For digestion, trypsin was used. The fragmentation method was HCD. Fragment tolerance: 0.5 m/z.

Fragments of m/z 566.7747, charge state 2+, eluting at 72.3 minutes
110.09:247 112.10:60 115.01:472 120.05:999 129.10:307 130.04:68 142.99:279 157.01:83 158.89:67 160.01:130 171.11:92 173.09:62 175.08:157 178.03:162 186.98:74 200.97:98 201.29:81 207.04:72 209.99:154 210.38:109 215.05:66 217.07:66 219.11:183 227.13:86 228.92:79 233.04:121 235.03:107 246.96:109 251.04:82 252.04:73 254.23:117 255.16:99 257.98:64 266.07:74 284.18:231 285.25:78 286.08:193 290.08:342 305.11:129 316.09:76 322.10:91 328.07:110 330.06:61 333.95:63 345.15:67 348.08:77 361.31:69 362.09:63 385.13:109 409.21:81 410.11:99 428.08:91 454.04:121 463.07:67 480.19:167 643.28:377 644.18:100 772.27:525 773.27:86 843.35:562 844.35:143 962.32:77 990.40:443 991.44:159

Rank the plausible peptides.
[Carbamyl]-VFAEYASFR
How sure: 85%

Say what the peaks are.
y1	175.08
y2	322.10
y3	409.21
y4	480.19
y5	643.28
y6	772.27
y7	843.35
y8	990.40
b1	142.99
b2	290.08
b3	361.31
y1-18	157.01
y2-17	305.11
y4-17	463.07
a1	115.01
Imm-F	120.05
y5 isotope	644.18
y6 isotope	773.27
y7 isotope	844.35
y8 isotope	991.44

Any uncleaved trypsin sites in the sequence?
None.